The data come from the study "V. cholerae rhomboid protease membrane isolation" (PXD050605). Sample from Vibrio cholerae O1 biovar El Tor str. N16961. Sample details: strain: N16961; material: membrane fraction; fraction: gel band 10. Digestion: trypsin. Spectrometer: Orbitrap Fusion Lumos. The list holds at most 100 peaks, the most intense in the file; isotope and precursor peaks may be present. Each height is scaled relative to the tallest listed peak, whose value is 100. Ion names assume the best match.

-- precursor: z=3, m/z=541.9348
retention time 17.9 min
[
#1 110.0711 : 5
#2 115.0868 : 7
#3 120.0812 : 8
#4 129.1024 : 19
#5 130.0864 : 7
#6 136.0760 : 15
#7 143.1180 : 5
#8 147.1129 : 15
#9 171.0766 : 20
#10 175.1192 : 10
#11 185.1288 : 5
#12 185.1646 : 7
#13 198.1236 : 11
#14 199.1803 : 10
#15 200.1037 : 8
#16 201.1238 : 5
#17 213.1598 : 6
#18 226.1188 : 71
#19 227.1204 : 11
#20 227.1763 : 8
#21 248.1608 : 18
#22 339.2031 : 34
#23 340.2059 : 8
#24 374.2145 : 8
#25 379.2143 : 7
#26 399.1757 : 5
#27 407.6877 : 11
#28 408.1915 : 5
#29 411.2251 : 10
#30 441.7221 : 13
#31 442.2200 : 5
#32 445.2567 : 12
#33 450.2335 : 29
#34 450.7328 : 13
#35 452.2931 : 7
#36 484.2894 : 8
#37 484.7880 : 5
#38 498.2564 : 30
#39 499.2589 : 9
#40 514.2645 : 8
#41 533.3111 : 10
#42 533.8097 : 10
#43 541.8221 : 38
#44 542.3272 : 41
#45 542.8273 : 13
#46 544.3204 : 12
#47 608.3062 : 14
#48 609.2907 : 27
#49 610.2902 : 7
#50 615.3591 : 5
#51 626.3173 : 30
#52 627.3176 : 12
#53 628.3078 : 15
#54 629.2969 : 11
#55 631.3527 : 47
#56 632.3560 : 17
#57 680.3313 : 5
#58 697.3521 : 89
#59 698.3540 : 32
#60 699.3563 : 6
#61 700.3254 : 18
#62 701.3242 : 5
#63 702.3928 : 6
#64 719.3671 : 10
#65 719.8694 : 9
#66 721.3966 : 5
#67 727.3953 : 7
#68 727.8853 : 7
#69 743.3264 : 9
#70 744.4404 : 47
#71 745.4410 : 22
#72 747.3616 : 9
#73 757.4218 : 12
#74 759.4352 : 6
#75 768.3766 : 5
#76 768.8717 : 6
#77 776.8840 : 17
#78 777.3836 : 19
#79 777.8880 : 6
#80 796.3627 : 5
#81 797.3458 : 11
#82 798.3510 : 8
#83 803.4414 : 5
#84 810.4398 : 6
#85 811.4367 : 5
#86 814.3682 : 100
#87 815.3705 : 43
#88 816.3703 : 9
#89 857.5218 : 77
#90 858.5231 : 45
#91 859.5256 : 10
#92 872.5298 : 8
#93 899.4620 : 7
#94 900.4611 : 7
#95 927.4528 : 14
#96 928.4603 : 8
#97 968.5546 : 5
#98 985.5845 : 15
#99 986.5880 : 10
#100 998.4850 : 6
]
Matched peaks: 147.11 [y1 +K], 248.16 [y2 +T], 411.23 [y3 +Y], 498.26 [y4 +S], 626.32 [y5 +Q], 697.35 [y6 +A], 810.44 [y7 +I], 719.37 [y12^2+], 776.88 [y13^2+ +N(deam)], 700.33 [b6], 814.37 [b7 +N], 407.69 [b7^2+], 927.45 [b8 +I], 998.49 [b9 +A], 129.10 [y1-H2O], 130.09 [y1-NH3], 608.31 [y5-H2O], 609.29 [y5-NH3], 680.33 [y6-NH3], 768.38 [y13-NH3^2+], 796.36 [b7-H2O], 797.35 [b7-NH3], 399.18 [b7-NH3^2+], 899.46 [a8], 499.26 [int RIDN], 514.26 [int N(deam)ERI], 136.08 [imm Y], 408.19 [b7^2+ isotope], 610.29 [y5-NH3 isotope], 627.32 [y5 isotope], 698.35 [y6 isotope], 699.36 [y6 2nd isotope], 701.32 [b6 isotope], 719.87 [y12^2+ isotope], 768.87 [y13-NH3^2+ isotope], 777.38 [y13^2+ isotope], 777.89 [y13^2+ 2nd isotope], 798.35 [b7-NH3 isotope], 811.44 [y7 isotope], 815.37 [b7 isotope], 816.37 [b7 2nd isotope], 900.46 [a8 isotope], 928.46 [b8 isotope]
Top candidate: AN(deam)ERIDNIAQSYTK
Match probability: 99%
Alternatives: none close
Modifications: deamidation on N2
Chemical formula: C68H110N20O26
Mass error: -4.6 ppm
Share of listed intensity explained: 44%
Backbone bonds with an ion: 10 of 13
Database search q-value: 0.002
Protein: Major outer membrane lipoprotein Lpp (lpp, Q9KNA6)
Protein positions: 106-119
Species: Vibrio cholerae
Measured neutral mass: 1622.783 Da
Order not shown by the fragments: E3-D6